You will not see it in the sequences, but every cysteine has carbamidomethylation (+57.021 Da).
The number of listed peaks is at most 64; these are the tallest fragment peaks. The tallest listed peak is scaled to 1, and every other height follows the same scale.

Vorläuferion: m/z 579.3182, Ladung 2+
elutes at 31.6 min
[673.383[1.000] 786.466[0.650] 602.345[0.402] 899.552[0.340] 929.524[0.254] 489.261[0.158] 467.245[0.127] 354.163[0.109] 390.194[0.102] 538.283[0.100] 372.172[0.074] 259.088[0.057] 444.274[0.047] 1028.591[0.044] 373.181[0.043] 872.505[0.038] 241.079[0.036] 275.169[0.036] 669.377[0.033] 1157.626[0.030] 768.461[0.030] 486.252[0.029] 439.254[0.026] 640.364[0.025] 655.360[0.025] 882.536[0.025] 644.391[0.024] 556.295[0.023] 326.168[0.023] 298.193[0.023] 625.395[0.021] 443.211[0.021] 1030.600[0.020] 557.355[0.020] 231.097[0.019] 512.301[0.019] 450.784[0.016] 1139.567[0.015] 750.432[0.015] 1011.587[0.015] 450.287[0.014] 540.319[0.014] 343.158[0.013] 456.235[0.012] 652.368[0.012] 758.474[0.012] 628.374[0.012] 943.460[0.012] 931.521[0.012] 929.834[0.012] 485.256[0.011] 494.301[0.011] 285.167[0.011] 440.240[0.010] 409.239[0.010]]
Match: EELLALVDQK
Est. probability: 99%
Monoisotopic mass: 1156.6340 Da
Precursor mass error: -10.4 ppm
Protein: Ubiquitin carboxyl-terminal hydrolase (PDIGIT_LOCUS12295, A0A9W4URR0)
Position in protein: 470-479
Taxon: Periconia digitata
Order not fixed by the main ion series: Q9-K10
Peaks accounted for: 231.097 = a2, 241.079 = b2-H2O, 259.088 = b2, 275.169 = y2, 343.158 = internal-VDQ, 354.163 = b3-H2O, 372.172 = b3, 390.194 = y3, 450.287 = y8^2, 467.245 = b4-H2O, 485.256 = b4, 489.261 = y4, 538.283 = b5-H2O, 556.295 = b5, 602.345 = y5, 669.377 = b6, 673.383 = y6, 750.432 = b7-H2O, 768.461 = y7-H2O, 786.466 = y7, 882.536 = y8-NH3, 899.552 = y8, 1028.591 = y9, 1157.626 = precursor

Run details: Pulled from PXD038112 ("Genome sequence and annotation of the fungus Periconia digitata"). Sample: Periconia digitata. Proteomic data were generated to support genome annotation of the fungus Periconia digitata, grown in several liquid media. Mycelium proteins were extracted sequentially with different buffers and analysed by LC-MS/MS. Sample conditions: strain: Y3 (CNCM I-4278); material: mycelium. For digestion, trypsin was used. Acquired on timsTOF Pro.